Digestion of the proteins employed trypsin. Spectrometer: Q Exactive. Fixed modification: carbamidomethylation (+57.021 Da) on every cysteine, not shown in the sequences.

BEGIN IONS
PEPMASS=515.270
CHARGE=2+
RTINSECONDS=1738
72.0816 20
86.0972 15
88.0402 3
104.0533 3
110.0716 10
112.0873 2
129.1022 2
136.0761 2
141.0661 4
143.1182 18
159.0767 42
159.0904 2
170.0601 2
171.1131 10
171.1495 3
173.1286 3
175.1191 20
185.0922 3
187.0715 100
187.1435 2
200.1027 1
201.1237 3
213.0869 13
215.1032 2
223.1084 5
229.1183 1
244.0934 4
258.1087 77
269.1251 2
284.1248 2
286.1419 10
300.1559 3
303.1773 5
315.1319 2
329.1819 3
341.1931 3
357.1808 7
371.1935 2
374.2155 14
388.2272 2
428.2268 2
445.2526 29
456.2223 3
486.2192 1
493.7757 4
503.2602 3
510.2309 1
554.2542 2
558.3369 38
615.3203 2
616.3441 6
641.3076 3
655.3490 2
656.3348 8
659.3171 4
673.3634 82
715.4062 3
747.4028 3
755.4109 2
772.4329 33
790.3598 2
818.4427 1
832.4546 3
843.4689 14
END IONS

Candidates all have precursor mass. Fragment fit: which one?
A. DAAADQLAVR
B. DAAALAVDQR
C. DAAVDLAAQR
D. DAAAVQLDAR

C, that is, DAAVDLAAQR. Matched b and y ions by option: 5 for A, 6 for B, 11 for C and 5 for D.

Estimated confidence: 99%
Assigned peaks: 72.0816 immonium V, 86.0972 immonium L/I, 88.0402 a1, 112.0873 immonium R-NH3, 143.1182 internal AV-CO, 159.0767 a2, 171.1131 internal AV, 175.1191 y1, 187.0715 b2, 200.1027 internal AQ, 201.1237 internal DL-CO, 215.1032 internal VD, 229.1183 internal DL, 258.1087 b3, 286.1419 internal AVD, 300.1559 internal DLA, 303.1773 y2, 329.1819 a4, 357.1808 b4, 371.1935 internal DLAA, 374.2155 y3, 428.2268 y4-NH3, 445.2526 y4, 558.3369 y5, 655.3490 y6-H2O, 673.3634 y6, 755.4109 y7-NH3, 772.4329 y7, 843.4689 y8
Likely interfering peptide: SYVHTAMVSLDGHK, charge 3, m/z 515.59; its peaks: 341.1931 y3, 456.2223 y4, 656.3348 y6, 659.3171 b6, 790.3598 b7